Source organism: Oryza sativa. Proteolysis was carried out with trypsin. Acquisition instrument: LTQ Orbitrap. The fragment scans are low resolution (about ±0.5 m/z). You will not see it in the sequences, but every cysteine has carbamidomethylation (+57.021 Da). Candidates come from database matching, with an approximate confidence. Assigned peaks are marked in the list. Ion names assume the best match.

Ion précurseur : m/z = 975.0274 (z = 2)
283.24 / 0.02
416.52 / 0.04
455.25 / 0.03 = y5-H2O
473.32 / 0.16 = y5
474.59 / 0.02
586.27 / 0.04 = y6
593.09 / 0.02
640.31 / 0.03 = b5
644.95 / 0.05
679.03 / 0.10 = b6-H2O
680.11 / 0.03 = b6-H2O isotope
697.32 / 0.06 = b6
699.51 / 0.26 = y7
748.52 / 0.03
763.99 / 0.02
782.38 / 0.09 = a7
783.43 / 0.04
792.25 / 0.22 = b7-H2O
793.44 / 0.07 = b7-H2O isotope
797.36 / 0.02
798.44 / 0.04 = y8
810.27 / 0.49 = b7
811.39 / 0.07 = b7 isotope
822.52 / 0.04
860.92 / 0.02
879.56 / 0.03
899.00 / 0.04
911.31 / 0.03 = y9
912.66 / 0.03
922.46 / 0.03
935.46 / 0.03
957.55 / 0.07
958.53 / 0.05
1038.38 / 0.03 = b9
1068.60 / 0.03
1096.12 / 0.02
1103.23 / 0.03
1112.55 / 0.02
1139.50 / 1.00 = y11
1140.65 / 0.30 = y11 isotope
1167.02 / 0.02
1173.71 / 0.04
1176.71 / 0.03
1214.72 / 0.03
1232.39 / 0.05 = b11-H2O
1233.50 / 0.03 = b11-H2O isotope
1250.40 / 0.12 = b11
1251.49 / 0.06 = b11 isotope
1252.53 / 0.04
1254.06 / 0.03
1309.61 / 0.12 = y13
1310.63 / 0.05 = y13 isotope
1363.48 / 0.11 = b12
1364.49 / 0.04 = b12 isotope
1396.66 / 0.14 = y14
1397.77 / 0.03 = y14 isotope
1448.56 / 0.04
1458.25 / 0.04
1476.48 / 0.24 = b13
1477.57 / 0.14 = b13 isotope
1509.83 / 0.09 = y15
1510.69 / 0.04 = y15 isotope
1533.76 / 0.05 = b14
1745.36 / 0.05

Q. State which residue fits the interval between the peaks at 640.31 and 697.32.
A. Taking the difference yields 57.01, in agreement with glycine (G), residue mass 57.02.

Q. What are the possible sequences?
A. YFELSGLPMLVLIGPDGK
Confidence in the match: 0.99
Could also be: none in contention

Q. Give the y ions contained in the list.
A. y5, y6, y7, y8, y9, y11, y13, y14 and y15.

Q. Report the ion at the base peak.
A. The peak at m/z 1139.50 is y11: the last 11 residues (PMLVLIGPDGK), charge 1+.

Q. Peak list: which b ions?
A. b5, b6, b7, b9, b11, b12, b13 and b14.

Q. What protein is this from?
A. Probable nucleoredoxin 1-2 (Os03g0405900, Q7Y0F2), residues 278 to 295.